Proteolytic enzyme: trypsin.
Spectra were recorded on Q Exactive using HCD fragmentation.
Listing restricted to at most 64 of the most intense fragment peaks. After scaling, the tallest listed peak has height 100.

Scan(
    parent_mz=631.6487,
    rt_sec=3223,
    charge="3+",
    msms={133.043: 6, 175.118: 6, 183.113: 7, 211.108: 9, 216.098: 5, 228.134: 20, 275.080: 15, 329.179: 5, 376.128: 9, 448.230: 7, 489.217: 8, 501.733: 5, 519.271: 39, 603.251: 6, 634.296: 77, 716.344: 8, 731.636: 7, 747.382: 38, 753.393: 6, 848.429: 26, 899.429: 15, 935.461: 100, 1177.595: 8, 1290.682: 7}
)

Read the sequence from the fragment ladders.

Precursor: m/z 631.6487; charge: 3+; neutral mass: 1891.924 Da.

y series, read from the C-terminus, beginning at water plus a proton (19.018):
y1 175.118: +156.100 = R
y3 448.230: +273.112 = possibly C(+57.02) + L/I, or S + W (order not shown)
y4 519.271: +71.041 = A
y5 634.296: +115.025 = D
y6 747.382: +113.086 = L/I
y7 848.429: +101.047 = T
y8 935.461: +87.032 = S
y? 1177.595: +242.134 = possibly E + L/I, or K + N (order not shown)
y? 1290.682: +113.087 = L/I
Last y ion to whole peptide (MH+): 602.25 = a gap, left open

Start at 1.007 (a proton) and follow the b series from the N-terminus:
b2 228.134: +227.127 = possibly A + R, or L/I + N, or Q + V (order not shown)
b4 489.217: +261.083 = possibly C(+57.02) + T, or M(+15.99) + N (order not shown)
b5 603.251: +114.034 = N
b6 716.344: +113.093 = L/I

These singly charged ions give only part of the sequence: {227.127}{261.083}NL{242.134}STLDA{273.112}R. L is written for L/I.

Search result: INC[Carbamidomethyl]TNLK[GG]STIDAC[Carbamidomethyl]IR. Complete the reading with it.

IN weighs 227.127, for the gap of 227.127.
C[Carbamidomethyl]T weighs 261.078, for the gap of 261.083.
K[GG] weighs 242.138, for the gap of 242.134.
C[Carbamidomethyl]I weighs 273.115, for the gap of 273.112.
Total: 1891.924 Da calculated, 1891.924 Da from the precursor.

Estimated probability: 0.99
Peak identities:
| m/z | ion |
|---|---|
| 175.118 | y1 |
| 448.230 | y3 |
| 519.271 | y4 |
| 634.296 | y5 |
| 747.382 | y6 |
| 848.429 | y7 |
| 935.461 | y8 |
| 1177.595 | y9 |
| 1290.682 | y10 |
| 753.393 | y12(2+) |
| 228.134 | b2 |
| 489.217 | b4 |
| 603.251 | b5 |
| 716.344 | b6 |
| 211.108 | b2-NH3 |
| 216.098 | int TN |
| 275.080 | int NC[Carbamidomethyl] |
| 329.179 | int TNL |
| 376.128 | int NC[Carbamidomethyl]T |
| 133.043 | imm. C(cam) |